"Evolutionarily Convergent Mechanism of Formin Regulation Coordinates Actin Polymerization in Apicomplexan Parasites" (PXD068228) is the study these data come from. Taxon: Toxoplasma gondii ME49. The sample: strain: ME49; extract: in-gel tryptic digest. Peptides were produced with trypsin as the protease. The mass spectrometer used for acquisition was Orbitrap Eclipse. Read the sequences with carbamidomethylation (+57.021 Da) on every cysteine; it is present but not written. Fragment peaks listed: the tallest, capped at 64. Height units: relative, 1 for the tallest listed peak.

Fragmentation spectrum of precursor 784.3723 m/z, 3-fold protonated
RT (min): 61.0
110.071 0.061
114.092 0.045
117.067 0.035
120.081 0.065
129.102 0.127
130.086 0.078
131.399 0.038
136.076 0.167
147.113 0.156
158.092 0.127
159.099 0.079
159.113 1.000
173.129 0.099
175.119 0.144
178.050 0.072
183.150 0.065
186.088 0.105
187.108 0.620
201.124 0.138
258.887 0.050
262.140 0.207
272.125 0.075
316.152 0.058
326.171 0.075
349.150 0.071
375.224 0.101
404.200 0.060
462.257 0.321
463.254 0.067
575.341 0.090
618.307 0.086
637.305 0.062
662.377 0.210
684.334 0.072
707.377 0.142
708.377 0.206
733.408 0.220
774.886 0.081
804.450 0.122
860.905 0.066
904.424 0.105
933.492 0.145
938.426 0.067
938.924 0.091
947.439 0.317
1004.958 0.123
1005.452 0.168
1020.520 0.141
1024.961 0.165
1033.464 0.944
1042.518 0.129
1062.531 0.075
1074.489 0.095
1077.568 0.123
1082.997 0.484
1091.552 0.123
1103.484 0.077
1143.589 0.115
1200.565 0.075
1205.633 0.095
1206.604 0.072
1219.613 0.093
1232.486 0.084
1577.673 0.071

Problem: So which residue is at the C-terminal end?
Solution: Lysine, i.e. K.

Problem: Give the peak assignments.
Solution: {"159.113": "a2", "1033.464": "y20++", "187.108": "b2", "1082.997": "y21++", "462.257": "y4", "947.439": "y18++", "733.408": "y7", "662.377": "y6", "262.140": "y2", "1005.452": "y19++ isotope", "147.113": "y1", "933.492": "y9", "201.124": "int(SI)", "129.102": "y1-H2O", "1004.958": "y19++", "804.450": "y8", "375.224": "y3", "173.129": "int(SI-CO)", "1074.489": "y21-NH3++", "938.924": "y18-NH3++", "575.341": "y5", "130.086": "y1-NH3", "272.125": "int(VGD)", "1062.531": "y10", "938.426": "y18-H2O++", "316.152": "int(SLD)"}

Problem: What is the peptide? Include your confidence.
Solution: SVVGDSSGDREAEEEAASISLDK (prob. 90%)

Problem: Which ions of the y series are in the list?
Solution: y1, y2, y3, y4, y5, y6, y7, y8, y9, y10, y18, y19, y20 and y21.

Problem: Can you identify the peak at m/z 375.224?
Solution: That's y3 at m/z 375.224, in other words the last 3 residues (LDK), charge 1+.

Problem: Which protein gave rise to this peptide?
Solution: Sin3-associated polypeptide SAP18 (SAP18, S8F3I3), residues 644 to 666.

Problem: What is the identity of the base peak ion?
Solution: m/z 159.113: a2, the first 2 residues (SV), charge 1+, minus CO.